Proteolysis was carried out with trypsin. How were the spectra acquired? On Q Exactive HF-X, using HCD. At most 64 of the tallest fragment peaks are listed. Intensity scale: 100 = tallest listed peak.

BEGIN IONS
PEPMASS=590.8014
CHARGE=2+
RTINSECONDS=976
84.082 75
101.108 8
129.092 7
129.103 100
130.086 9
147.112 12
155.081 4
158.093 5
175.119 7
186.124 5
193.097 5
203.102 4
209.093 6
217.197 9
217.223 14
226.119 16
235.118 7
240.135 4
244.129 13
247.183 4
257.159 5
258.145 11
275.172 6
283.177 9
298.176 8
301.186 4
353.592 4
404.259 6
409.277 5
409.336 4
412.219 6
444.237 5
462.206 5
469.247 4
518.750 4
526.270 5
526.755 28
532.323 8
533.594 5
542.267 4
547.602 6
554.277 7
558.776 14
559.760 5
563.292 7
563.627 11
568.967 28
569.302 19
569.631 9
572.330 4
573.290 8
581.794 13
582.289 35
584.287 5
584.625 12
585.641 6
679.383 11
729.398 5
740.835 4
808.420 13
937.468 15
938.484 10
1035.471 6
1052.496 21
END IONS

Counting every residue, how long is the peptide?
Number of residues: 9.

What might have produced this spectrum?
KDEEFQRTK
Estimated probability: 0.99
Close rivals: none

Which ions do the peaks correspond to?
| m/z | ion |
|---|---|
| 84.082 | imm(K-NH3) |
| 101.108 | a1 |
| 129.103 | y1-H2O |
| 130.086 | y1-NH3 |
| 147.112 | y1 |
| 226.119 | b2-H2O |
| 244.129 | b2 |
| 404.259 | y3 |
| 469.247 | y7 2+ |
| 526.755 | y8 2+ |
| 532.323 | y4 |
| 581.794 | precursor-H2O 2+ |
| 582.289 | precursor-NH3 2+ |
| 679.383 | y5 |
| 808.420 | y6 |
| 937.468 | y7 |
| 1035.471 | y8-NH3 |
| 1052.496 | y8 |